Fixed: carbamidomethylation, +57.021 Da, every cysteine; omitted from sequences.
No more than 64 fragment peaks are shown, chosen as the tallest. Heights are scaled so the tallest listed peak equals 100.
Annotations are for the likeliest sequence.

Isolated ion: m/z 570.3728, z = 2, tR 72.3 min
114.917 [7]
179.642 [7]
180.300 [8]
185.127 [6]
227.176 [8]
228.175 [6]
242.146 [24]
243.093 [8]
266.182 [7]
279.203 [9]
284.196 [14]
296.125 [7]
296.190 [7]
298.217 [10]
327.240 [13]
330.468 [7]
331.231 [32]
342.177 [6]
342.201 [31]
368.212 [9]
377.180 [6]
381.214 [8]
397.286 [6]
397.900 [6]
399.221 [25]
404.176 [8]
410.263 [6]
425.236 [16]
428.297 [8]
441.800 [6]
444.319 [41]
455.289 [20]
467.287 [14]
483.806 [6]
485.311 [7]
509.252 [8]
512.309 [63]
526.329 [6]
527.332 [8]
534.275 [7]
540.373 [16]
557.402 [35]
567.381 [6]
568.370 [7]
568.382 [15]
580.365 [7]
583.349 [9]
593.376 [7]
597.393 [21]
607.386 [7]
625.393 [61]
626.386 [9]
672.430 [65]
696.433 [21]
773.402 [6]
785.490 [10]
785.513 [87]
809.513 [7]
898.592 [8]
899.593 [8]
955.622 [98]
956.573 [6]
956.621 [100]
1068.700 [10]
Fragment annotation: 331.231 -> y3; 444.319 -> y4; 557.402 -> y5; 279.203 -> y5^2; 672.430 -> y6; 785.513 -> y7; 898.592 -> y8; 955.622 -> y9; 1068.700 -> y10; 185.127 -> b2; 242.146 -> b3; 583.349 -> b6; 696.433 -> b7; 809.513 -> b8; 540.373 -> y5-17; 227.176 -> internal LL; 284.196 -> internal LGL; 342.201 -> internal LLD; 399.221 -> internal GLLD; 455.289 -> internal LLDI; 899.593 -> y8 isotope; 956.621 -> y9 isotope
ID: ALGLLDIILAK, confident
Molecular formula: C54H98N12O14; Mass error: -1.3 ppm; Explained intensity: 60%; Bonds covered: 8 of 10; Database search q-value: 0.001; Specificity: one end was not made by the enzyme; Stretches of unproven order: L9-K11

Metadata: Origin (species): Homo sapiens. Recorded for this sample: strain: FreeStyle 293-F; material: cells; treatment: biotinylated GCGR agonist; dose: 1 µM; time: 10 min. Proteins were subjected to digestion with trypsin.